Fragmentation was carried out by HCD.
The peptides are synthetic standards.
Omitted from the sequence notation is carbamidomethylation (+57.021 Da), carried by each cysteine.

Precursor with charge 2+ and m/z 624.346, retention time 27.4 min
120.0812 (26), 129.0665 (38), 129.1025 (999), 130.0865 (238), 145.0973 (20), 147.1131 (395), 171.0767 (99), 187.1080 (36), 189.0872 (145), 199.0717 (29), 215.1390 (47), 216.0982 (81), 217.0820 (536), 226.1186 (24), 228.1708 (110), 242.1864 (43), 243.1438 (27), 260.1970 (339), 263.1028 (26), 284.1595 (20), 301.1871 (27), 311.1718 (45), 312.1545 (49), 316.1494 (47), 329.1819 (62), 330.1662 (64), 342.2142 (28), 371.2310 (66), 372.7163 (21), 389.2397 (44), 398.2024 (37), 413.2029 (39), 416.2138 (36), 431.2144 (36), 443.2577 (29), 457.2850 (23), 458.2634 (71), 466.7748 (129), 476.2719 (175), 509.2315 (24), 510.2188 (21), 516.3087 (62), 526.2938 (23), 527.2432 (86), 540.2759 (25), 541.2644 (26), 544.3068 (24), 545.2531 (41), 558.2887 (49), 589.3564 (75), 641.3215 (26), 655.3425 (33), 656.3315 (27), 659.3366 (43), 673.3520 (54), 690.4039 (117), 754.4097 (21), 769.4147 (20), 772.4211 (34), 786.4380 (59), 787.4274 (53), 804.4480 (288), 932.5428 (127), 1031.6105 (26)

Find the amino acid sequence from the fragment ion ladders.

A precursor at m/z 624.346 with charge 2+ means a neutral mass of 1246.677 Da.

Series: y; read from: C-terminus; start: water plus a proton (19.018):
y1 147.1131: +128.0953 = K
y2 260.1970: +113.0839 = L/I
y3 389.2397: +129.0427 = E
y4 476.2719: +87.0322 = S
y5 589.3564: +113.0845 = L/I
y6 690.4039: +101.0475 = T
y7 804.4480: +114.0441 = N
y8 932.5428: +128.0948 = K
y9 1031.6105: +99.0677 = V
Taking the last y ion from MH+ leaves 216.07 = possibly D + T, or E + S

b series read N-terminus first; origin at a proton (1.007):
b2 217.0820: +216.0747 = possibly D + T, or E + S
b3 316.1494: +99.0674 = V
b5 558.2887: +242.1393 = possibly E + L/I, or K + N
b6 659.3366: +101.0479 = T
b7 772.4211: +113.0845 = L/I

From these steps alone: [216.0747]VKNTLSELK. Each L may be isoleucine.

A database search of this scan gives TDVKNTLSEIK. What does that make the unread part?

TD weighs 216.075, for the gap of 216.0747.
The whole peptide comes to 1246.677 Da, against 1246.677 measured.

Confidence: very strong
Ion assignments: 129.1025 -> y1-H2O | 130.0865 -> y1-NH3 | 147.1131 -> y1 | 189.0872 -> a2 | 199.0717 -> b2-H2O | 215.1390 -> int. TL | 216.0982 -> int. NT | 217.0820 -> b2 | 228.1708 -> int. VK | 242.1864 -> y2-H2O | 243.1438 -> int. KN | 260.1970 -> y2 | 311.1718 -> int. NTL-H2O | 312.1545 -> int. LSE-H2O | 316.1494 -> b3 | 329.1819 -> int. NTL | 330.1662 -> int. LSE | 342.2142 -> int. VKN | 371.2310 -> y3-H2O | 389.2397 -> y3 | 416.2138 -> int. NTLS | 431.2144 -> int. TLSE | 458.2634 -> y4-H2O | 466.7748 -> y8++ | 476.2719 -> y4 | 516.3087 -> y9++ | 540.2759 -> b5-H2O | 541.2644 -> b5-NH3 | 558.2887 -> b5 | 589.3564 -> y5 | 641.3215 -> b6-H2O | 659.3366 -> b6 | 690.4039 -> y6 | 754.4097 -> b7-H2O | 772.4211 -> b7 | 786.4380 -> y7-H2O | 787.4274 -> y7-NH3 | 804.4480 -> y7 | 932.5428 -> y8 | 1031.6105 -> y9